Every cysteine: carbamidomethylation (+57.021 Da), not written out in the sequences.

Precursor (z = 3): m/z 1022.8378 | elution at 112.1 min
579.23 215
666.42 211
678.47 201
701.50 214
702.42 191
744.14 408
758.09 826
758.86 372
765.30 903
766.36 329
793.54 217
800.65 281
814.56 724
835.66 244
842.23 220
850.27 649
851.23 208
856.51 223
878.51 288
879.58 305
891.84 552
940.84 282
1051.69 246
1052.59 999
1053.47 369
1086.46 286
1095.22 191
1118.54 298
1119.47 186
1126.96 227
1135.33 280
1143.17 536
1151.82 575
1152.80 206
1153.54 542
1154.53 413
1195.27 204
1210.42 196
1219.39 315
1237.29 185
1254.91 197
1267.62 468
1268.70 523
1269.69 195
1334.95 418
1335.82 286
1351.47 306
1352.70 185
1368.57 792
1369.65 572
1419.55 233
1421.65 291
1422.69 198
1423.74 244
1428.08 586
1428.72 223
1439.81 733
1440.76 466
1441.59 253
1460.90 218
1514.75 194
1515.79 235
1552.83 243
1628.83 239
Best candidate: VIGECAGQM(ox)RPDAIIATNTSSLSVTEMAK
Estimated probability: 99%
PTMs: oxidation on M9
Formula: C126H216N36O46S3
Calculated monoisotopic mass: 3065.4832 Da
Precursor mass error: +2.7 ppm
Matched intensity: 61%
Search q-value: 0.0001
Protein match: enoyl-CoA hydratase (B9G79_09875, A0A1Z3N8R3)
Measured neutral mass: 3065.492 Da
Order not shown by the fragments: V1-I2, G3-E4, G7-Q8, M9-R10, P11-A13, T25-A28
Ion assignments: 579.23 is y5; 678.47 is y6; 701.50 is b13 2+; 758.09 is b14 2+; 765.30 is y7; 766.36 is y7 isotope; 814.56 is b15 2+; 850.27 is b16 2+; 878.51 is y8; 1051.69 is b20 2+; 1052.59 is y10; 1053.47 is y10 isotope; 1095.22 is b21 2+; 1118.54 is b10; 1119.47 is b10 isotope; 1126.96 is y21 2+; 1151.82 is b22 2+; 1153.54 is y11; 1154.53 is y11 isotope; 1195.27 is b23 2+; 1219.39 is y23 2+; 1254.91 is y24 2+; 1267.62 is y12; 1334.95 is y25 2+; 1368.57 is y13; 1369.65 is y13 isotope; 1428.08 is y27 2+; 1439.81 is y14; 1440.76 is y14 isotope; 1460.90 is b28 2+; 1514.75 is b14; 1552.83 is y15

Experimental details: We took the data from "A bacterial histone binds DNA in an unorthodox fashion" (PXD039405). The sample: organism: Bdellovibrio bacteriovorus; material: cells; extract: sucrose gradient top fraction (soluble cytosolic proteins); method: LTQ Orbitrap Velos, CID, 120 min stepped gradient. Digestion enzyme: trypsin. Fragmented using CID. Expect fragment mass errors of up to 0.5 m/z.